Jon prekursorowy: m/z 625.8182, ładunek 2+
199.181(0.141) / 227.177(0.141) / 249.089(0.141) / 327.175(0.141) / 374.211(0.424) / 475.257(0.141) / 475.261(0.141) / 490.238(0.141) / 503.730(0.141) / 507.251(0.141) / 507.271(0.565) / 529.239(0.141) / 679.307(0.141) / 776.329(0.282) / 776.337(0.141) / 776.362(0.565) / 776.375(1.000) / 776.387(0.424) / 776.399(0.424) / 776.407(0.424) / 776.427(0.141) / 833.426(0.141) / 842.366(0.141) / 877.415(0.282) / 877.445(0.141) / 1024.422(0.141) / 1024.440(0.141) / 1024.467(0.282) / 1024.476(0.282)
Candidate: LLM[+15.9949]TPGDQGFR
Estimated confidence: high
Modifications: oxidation on M3
Calculated monoisotopic mass: 1249.6125 Da
Bond coverage: 5 of 10
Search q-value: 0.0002
Species: Chlamydomonas reinhardtii
Precursor neutral mass: 1249.622 Da
Order not fixed by the main ion series: G6-D7, Q8-R11
Annotation: {"y4": 507.271, "y7": 776.362, "b3": 374.211, "y8": 877.415, "a2": 199.181, "b2": 227.177, "b4": 475.257, "y4-NH3": 490.238, "y9-H2O++": 503.730, "y6": 679.307, "y9": 1024.440}

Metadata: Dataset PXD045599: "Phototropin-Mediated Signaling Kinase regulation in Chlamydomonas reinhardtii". Sampled organism(s): Chlamydomonas reinhardtii. The proteins had been digested by trypsin. MS/MS acquired on TripleTOF 5600.